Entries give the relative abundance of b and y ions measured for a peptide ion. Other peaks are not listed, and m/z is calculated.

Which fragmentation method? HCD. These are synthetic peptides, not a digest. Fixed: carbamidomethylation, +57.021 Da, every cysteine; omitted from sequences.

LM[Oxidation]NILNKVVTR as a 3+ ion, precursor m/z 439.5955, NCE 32
175.119 77 y(1)+
261.127 15 b(2)+
276.167 25 y(2)+
358.724 16 y(6)++
375.170 34 b(3)+
375.235 100 y(3)+
415.266 21 y(7)++
471.808 15 y(8)++
474.303 91 y(4)+
488.254 20 b(4)+
528.830 18 y(9)++
602.348 27 y(10)++
716.441 65 y(6)+
829.525 76 y(7)+

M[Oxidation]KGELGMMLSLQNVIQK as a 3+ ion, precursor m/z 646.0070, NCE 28
147.113 32 y(1)+
244.166 4 y(4)++
275.171 26 y(2)+
365.216 4 y(6)++
382.177 10 b(7)++
388.255 29 y(3)+
421.758 4 y(7)++
447.698 18 b(8)++
487.324 9 y(4)+
504.240 5 b(9)++
521.816 4 y(9)++
547.756 18 b(10)++
575.286 4 b(5)+
601.367 44 y(5)+
632.307 20 b(6)+
652.857 4 y(11)++
681.368 27 y(12)++
725.349 13 b(13)++
729.425 71 y(6)+
763.348 87 b(7)+
774.883 10 b(14)++
842.509 39 y(7)+
894.388 77 b(8)+
929.541 100 y(8)+
1007.472 8 b(9)+
1042.625 26 y(9)+
1094.504 5 b(10)+

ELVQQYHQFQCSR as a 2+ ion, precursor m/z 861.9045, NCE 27
175.119 10 y(1)+
243.134 43 b(2)+
262.151 11 y(2)+
342.202 14 b(3)+
422.182 23 y(3)+
470.261 12 b(4)+
481.717 6 y(7)++
550.240 29 y(4)+
598.320 12 b(5)+
627.278 7 y(9)++
691.307 42 y(10)++
697.309 51 y(5)+
740.841 87 y(11)++
761.383 12 b(6)+
797.383 20 y(12)++
825.367 71 y(6)+
898.442 18 b(7)+
962.426 100 y(7)+
1026.500 15 b(8)+
1125.489 81 y(8)+
1173.569 14 b(9)+
1253.548 42 y(9)+
1301.627 8 b(10)+
1381.607 28 y(10)+
1480.675 7 y(11)+
1548.690 8 b(12)+

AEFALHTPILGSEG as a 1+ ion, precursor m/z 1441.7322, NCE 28
419.193 5 b(4)+
532.277 4 b(5)+
669.336 27 b(6)+
672.356 15 y(7)+
770.383 100 b(7)+
773.404 11 y(8)+
910.463 17 y(9)+
980.520 12 b(9)+
1023.547 3 y(10)+
1093.604 21 b(10)+
1150.625 6 b(11)+
1241.652 9 y(12)+
1366.700 12 b(13)+

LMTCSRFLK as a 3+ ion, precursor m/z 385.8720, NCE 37
147.113 100 y(1)+
260.197 19 y(2)+
405.718 6 y(6)++
407.265 7 y(3)+
456.242 5 y(7)++
563.366 8 y(4)+
650.398 43 y(5)+
810.429 53 y(6)+
911.477 32 y(7)+

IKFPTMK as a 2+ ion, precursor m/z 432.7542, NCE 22
147.113 4 y(1)+
242.186 19 b(2)+
278.153 2 y(2)+
376.212 26 y(6)++
379.201 2 y(3)+
389.255 7 b(3)+
476.254 16 y(4)+
623.322 100 y(5)+
718.396 2 b(6)+
751.417 19 y(6)+

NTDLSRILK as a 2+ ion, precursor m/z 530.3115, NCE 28
147.113 30 y(1)+
216.098 47 b(2)+
260.197 13 y(2)+
331.125 17 b(3)+
344.175 7 b(6)++
365.253 7 y(6)++
373.281 3 y(3)+
400.717 7 b(7)++
422.766 11 y(7)++
444.209 2 b(4)+
457.259 2 b(8)++
473.290 44 y(8)++
529.382 6 y(4)+
616.414 39 y(5)+
687.342 14 b(6)+
729.498 40 y(6)+
800.426 26 b(7)+
844.525 100 y(7)+
913.510 40 b(8)+
945.573 9 y(8)+

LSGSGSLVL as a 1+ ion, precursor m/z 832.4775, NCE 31
201.123 41 b(2)+
231.170 31 y(2)+
258.145 29 b(3)+
345.177 67 b(4)+
402.198 51 b(5)+
489.230 100 b(6)+
602.314 100 b(7)+
701.383 57 b(8)+

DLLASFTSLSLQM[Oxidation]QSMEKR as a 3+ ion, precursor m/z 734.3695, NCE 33
175.119 53 y(1)+
229.118 100 b(2)+
303.214 15 y(2)+
342.202 43 b(3)+
413.239 10 b(4)+
432.257 7 y(3)+
527.244 3 y(8)++
563.297 6 y(4)+
583.786 5 y(9)++
627.302 12 y(10)++
650.329 9 y(5)+
683.844 10 y(11)++
727.361 18 y(12)++
777.884 24 y(13)++
778.388 24 y(6)+
851.419 15 y(14)++
894.935 27 y(15)++
925.423 13 y(7)+
930.453 34 y(16)++
948.504 10 b(9)+
986.995 13 y(17)++
1053.482 13 y(8)+
1166.566 6 y(9)+
1253.598 14 y(10)+

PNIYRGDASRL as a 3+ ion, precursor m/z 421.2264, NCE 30
212.103 11 b(2)+
325.187 1 b(3)+
375.235 2 y(3)+
387.714 4 y(7)++
446.272 9 y(4)+
469.246 31 y(8)++
525.788 36 y(9)++
565.789 7 b(10)++
582.810 100 y(10)++
618.321 4 y(6)+

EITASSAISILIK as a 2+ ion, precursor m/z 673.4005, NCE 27
147.113 10 y(1)+
243.134 32 b(2)+
260.197 9 y(2)+
344.182 11 b(3)+
373.281 11 y(3)+
415.219 4 b(4)+
486.365 5 y(4)+
502.251 4 b(5)+
552.337 7 y(11)++
573.397 25 y(5)+
660.320 1 b(7)+
686.481 27 y(6)+
757.518 31 y(7)+
773.404 1 b(8)+
844.550 51 y(8)+
931.582 100 y(9)+
1002.619 47 y(10)+
1103.667 92 y(11)+

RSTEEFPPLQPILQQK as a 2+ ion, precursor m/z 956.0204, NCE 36
147.113 13 y(1)+
275.171 27 y(2)+
403.230 10 y(3)+
472.727 12 b(8)++
474.231 15 b(4)+
516.314 34 y(4)+
529.269 4 b(9)++
581.353 4 y(10)++
593.299 8 b(10)++
603.273 54 b(5)+
641.825 9 b(11)++
726.451 38 y(6)+
750.342 100 b(6)+
847.394 11 b(7)+
1057.531 36 b(9)+
1161.699 14 y(10)+
1185.590 92 b(10)+
1395.727 13 b(12)+
1508.811 8 b(13)+

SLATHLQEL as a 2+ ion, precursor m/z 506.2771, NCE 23
132.102 31 y(1)+
201.123 55 b(2)+
261.145 13 y(2)+
272.160 7 b(3)+
376.208 7 b(7)++
389.203 2 y(3)+
406.219 2 y(7)++
440.730 24 b(8)++
462.761 3 y(8)++
502.287 2 y(4)+
510.267 4 b(5)+
623.351 9 b(6)+
639.346 5 y(5)+
740.394 14 y(6)+
751.410 52 b(7)+
811.431 100 y(7)+
880.452 53 b(8)+
924.515 2 y(8)+